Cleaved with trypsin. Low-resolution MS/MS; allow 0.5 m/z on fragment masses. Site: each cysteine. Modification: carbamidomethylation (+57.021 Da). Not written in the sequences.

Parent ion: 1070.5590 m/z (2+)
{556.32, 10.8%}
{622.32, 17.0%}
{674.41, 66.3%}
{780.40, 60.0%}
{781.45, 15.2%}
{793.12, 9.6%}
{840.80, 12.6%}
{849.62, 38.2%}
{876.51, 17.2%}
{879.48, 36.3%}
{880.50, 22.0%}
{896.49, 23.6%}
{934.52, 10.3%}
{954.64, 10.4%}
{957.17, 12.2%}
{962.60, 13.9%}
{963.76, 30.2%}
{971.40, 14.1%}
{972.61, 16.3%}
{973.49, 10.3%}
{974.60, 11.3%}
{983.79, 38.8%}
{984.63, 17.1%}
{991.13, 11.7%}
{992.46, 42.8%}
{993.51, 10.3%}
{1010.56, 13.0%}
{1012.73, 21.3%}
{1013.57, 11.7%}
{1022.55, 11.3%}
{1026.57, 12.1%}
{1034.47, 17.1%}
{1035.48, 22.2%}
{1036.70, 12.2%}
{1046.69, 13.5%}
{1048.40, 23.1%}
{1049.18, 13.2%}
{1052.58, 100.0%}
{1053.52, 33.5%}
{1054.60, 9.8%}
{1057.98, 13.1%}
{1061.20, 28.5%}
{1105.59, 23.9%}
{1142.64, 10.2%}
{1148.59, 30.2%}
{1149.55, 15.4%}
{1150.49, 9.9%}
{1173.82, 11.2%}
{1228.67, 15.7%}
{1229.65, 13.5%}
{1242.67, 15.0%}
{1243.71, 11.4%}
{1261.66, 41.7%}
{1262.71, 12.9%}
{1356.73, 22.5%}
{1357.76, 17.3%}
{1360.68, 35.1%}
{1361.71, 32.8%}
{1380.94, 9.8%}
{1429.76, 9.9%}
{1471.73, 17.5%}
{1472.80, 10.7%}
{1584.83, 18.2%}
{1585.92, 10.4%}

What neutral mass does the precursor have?
The m/z less the proton mass (1.00728), all multiplied by 2, is 2139.103 Da.

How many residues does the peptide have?
Length: 20 residues.

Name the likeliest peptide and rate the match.
DVLDILDNHLIVSATTGESK (prob. 99%)

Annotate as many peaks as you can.
m/z 622.32: y6
m/z 780.40: y8
m/z 879.48: y9
m/z 992.46: y10
m/z 1105.59: y11
m/z 1242.67: y12
m/z 1356.73: y13
m/z 1471.73: y14
m/z 1584.83: y15
m/z 793.12: y15^2+
m/z 849.62: y16^2+
m/z 963.76: y18^2+
m/z 556.32: b5
m/z 1035.48: b9
m/z 1148.59: b10
m/z 1261.66: b11
m/z 1360.68: b12
m/z 1429.76: b13-H2O
m/z 781.45: y8 iso1
m/z 993.51: y10 iso1
m/z 1149.55: b10 iso1
m/z 1262.71: b11 iso1
m/z 1357.76: y13 iso1
m/z 1361.71: b12 iso1
m/z 1472.80: y14 iso1
m/z 1585.92: y15 iso1

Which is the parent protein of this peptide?
14-3-3 protein epsilon (CGI_10024268, K1R5F2), residues 99 to 118; number of other genes with the same peptide: 1.